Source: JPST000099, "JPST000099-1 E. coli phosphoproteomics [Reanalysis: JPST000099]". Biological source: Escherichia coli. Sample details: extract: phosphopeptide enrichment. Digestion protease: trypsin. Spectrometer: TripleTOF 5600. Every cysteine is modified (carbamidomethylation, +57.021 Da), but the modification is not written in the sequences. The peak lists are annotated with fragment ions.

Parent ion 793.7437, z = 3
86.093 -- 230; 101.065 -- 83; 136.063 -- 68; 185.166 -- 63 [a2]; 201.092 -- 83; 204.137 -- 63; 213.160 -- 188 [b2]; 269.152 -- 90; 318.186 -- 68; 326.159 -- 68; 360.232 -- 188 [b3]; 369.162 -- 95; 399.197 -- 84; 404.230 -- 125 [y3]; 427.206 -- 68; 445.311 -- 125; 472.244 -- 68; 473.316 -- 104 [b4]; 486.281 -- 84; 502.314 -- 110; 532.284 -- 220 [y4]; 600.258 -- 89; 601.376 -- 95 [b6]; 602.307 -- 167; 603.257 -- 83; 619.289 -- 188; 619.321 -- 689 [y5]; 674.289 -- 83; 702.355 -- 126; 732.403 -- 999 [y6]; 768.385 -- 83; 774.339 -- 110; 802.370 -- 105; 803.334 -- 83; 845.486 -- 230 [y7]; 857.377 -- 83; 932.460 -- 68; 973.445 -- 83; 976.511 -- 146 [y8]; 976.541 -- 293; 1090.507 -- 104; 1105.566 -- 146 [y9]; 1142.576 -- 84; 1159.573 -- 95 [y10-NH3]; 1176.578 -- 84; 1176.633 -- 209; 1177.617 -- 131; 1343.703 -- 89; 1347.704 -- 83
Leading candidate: IVFLGAGSAGCGIAEMIISQTQR
Confidence: 0.99
PTMs: only the fixed ones; Calculated monoisotopic mass: 2378.2086 Da; Precursor error: +0.3 ppm; Matched intensity: 46%; Species: Escherichia coli; Neutral mass: 2378.209 Da; Order taken from the database: I1-V2, G5-A6, G7-A14, T21-R23